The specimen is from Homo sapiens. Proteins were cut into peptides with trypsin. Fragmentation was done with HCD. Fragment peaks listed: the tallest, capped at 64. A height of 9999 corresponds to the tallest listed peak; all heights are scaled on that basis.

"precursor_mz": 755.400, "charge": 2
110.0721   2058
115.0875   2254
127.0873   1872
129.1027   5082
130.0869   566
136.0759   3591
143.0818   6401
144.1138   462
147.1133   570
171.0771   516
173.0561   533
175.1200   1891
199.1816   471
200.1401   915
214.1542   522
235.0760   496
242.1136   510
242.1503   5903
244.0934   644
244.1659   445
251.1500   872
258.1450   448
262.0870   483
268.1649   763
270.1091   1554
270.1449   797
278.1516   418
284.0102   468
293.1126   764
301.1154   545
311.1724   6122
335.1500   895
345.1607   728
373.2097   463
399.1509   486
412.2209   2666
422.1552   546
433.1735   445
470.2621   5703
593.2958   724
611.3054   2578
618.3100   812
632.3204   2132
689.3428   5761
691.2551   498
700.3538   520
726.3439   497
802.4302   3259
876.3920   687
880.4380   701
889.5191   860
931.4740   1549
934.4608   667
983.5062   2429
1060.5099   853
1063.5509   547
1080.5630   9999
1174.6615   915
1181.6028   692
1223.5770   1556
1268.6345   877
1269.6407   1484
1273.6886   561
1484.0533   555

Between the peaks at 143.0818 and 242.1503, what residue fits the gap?
A gap of 99.0685 fits valine (V), residue mass 99.0684.

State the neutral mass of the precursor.
1508.785 Da, calculated as (m/z − 1.00728) × 2.

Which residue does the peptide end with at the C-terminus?
Lysine, written K.

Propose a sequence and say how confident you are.
(carb)-VVSTPPSVTEPPEK
Confidence: strong, 90%
Not ruled out: nothing close

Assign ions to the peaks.
- y1+, 147.1133
- y3+, 373.2097
- y4+, 470.2621
- y6+, 700.3538
- y9+, 983.5062
- y10+, 1080.5630
- y11+, 1181.6028
- y12+, 1268.6345
- b1+, 143.0818
- b2+, 242.1503
- y1-H2O+, 129.1027
- y1-NH3+, 130.0869
- y2-H2O+, 258.1450
- b3-H2O+, 311.1724
- b4-H2O+, 412.2209
- a1+, 115.0875
- a2+, 214.1542
- PPSVTE internal, 611.3054

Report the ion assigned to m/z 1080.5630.
That's y10+ at m/z 1080.5630, in other words the last 10 residues (PPSVTEPPEK), charge 1+.

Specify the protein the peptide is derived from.
A-kinase anchor protein 1, mitochondrial (AKAP1, Q92667), residues 67 to 80.

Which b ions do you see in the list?
b1 and b2.

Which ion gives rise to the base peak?
Ion y10+ is the peak at m/z 1080.5630: the last 10 residues (PPSVTEPPEK), charge 1+.